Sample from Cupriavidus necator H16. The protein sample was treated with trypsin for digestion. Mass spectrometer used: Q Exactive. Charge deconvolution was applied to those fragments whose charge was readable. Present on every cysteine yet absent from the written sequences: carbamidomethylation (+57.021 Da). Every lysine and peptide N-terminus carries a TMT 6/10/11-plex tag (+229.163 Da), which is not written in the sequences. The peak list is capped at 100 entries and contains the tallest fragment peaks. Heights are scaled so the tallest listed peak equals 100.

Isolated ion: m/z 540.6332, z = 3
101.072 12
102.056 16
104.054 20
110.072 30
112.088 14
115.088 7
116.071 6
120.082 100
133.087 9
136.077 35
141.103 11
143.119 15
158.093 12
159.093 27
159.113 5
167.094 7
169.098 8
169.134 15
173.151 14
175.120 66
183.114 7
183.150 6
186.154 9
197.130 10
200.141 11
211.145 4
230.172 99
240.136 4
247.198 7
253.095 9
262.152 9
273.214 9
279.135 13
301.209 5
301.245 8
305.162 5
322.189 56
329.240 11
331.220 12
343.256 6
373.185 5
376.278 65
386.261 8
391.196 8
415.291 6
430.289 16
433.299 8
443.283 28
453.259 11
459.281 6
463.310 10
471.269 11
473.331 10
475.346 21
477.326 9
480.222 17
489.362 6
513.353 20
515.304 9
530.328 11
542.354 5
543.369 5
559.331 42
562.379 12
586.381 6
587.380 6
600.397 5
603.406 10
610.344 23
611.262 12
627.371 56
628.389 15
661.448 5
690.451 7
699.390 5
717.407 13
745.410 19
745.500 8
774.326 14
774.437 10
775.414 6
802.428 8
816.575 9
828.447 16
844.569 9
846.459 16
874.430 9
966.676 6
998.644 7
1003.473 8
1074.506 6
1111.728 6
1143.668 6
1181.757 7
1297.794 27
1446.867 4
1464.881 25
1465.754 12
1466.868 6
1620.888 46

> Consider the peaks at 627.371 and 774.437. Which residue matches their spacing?
The gap is 147.066, which matches phenylalanine (F), residue mass 147.068.

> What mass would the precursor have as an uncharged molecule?
Subtract 1.00728 from the m/z and multiply the result by 3: 1618.878 Da.

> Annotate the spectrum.
102.056 immonium E; 112.088 immonium R-NH3; 120.082 immonium F; 158.093 y1-NH3; 159.093 immonium W; 175.120 y1; 230.172 whole tag; 240.136 int. PAA; 331.220 b1; 430.289 b2; 453.259 int. PAAGR; 459.281 y4; 559.331 b3; 610.344 y6-NH3; 627.371 y6; 745.410 b4; 774.437 y7; 828.447 b5-H2O; 846.459 b5

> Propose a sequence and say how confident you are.
TVEWTFPAAGRR (prob. 99%)

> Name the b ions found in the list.
b1, b2, b3, b4 and b5.

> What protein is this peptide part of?
Surface antigen domain-containing protein (H16_B1227, Q0K1V7), residues 77 to 88.

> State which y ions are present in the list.
y1, y4, y6 and y7.